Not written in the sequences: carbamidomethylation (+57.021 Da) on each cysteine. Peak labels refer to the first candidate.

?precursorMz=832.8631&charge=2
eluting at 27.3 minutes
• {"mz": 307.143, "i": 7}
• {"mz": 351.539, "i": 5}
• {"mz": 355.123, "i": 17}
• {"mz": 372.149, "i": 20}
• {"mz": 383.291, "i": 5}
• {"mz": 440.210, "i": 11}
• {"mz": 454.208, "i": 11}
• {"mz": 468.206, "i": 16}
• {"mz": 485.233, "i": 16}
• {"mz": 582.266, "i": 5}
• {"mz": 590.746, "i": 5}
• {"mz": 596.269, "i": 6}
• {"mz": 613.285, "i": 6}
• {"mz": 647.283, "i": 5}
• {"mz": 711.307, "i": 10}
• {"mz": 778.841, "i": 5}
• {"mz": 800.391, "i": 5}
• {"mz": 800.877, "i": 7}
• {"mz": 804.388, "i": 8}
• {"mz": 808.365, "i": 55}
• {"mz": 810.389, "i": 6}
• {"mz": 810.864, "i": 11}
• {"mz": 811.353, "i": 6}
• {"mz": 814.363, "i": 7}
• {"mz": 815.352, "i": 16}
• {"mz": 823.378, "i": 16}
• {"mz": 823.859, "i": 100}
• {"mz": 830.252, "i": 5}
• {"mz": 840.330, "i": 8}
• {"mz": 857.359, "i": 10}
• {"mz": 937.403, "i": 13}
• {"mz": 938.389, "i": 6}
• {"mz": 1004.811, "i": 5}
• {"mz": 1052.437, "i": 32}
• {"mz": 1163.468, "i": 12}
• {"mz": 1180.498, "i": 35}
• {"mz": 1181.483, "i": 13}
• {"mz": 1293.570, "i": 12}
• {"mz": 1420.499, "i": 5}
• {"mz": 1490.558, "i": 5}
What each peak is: 823.86: precursor-H2O^2, 808.37: y6, 1180.50: y9, 1052.44: y8, 372.15: b3, 355.12: b3-NH3, 468.21: b4-NH3, 485.23: b4, 937.40: y7, 1293.57: y10, 1163.47: y9-NH3, 454.21: y3, 857.36: b7, 711.31: y5, 840.33: b7-NH3, 307.14: y2, 596.27: b5-NH3, 613.29: b5, 590.75: y9^2, 647.28: y10^2, 582.27: y4
Possible identities:
  QDQIQDEPEQFCK (confidence 99%)
Modifications: only the fixed ones | Molecular formula: C69H105N19O27S | Monoisotopic mass: 1663.7148 Da | Matched intensity: 73% | Bond coverage: 9 of 12 | Neutral mass: 1663.712 Da | Residues whose order the peaks leave open: Q1-Q3, C12-K13

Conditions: Experimental condition: run type: standard. Fragmented by HCD. These are synthetic peptides, not a digest.